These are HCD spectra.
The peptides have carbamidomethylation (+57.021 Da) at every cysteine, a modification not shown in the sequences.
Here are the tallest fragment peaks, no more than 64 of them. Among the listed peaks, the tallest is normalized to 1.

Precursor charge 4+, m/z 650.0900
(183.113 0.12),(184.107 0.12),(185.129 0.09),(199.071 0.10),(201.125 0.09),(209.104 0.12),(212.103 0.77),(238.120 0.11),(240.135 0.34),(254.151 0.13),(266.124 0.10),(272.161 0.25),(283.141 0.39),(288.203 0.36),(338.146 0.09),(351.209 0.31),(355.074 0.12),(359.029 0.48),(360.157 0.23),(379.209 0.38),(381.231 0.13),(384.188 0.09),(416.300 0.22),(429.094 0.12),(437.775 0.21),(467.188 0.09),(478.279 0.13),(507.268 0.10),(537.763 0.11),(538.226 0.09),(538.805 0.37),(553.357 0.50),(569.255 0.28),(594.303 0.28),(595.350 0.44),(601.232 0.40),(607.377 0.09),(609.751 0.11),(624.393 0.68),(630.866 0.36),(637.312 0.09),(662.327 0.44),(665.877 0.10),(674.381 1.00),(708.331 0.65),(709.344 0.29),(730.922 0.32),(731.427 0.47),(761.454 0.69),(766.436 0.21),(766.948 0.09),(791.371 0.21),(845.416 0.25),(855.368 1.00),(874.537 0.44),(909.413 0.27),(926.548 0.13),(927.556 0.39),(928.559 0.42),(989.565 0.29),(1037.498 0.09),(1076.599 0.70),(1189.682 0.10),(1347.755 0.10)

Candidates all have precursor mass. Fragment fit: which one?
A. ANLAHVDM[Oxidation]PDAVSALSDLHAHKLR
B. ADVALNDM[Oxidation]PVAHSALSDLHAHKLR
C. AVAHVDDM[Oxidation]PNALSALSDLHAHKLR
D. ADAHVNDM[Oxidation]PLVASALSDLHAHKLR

Choice C (AVAHVDDM[Oxidation]PNALSALSDLHAHKLR).

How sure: very high
Ion assignments:
183.11,internal LS-H2O
184.11,internal PN-CO
185.13,internal AL
201.13,internal LS
209.10,internal AH
212.10,internal PN
254.15,internal ALS-H2O
272.16,internal ALS
283.14,internal PNA
288.20,y(2)
379.21,b(4)
381.23,y(6)^2
416.30,y(3)
437.78,y(7)^2
467.19,internal HVDD
478.28,b(5)
538.81,y(9)^2
553.36,y(4)
569.26,b(11)^2
595.35,y(10)^2
607.38,y(5)-NH3
624.39,y(5)
630.87,y(11)^2
674.38,y(12)^2
708.33,b(7)
730.92,y(13)^2
731.43,y(13)^2 isotope
761.45,y(6)
766.44,y(14)^2
791.37,b(8)-CH4SO
855.37,b(8)
874.54,y(7)
989.57,y(8)
1076.60,y(9)
1189.68,y(10)
1347.76,y(12)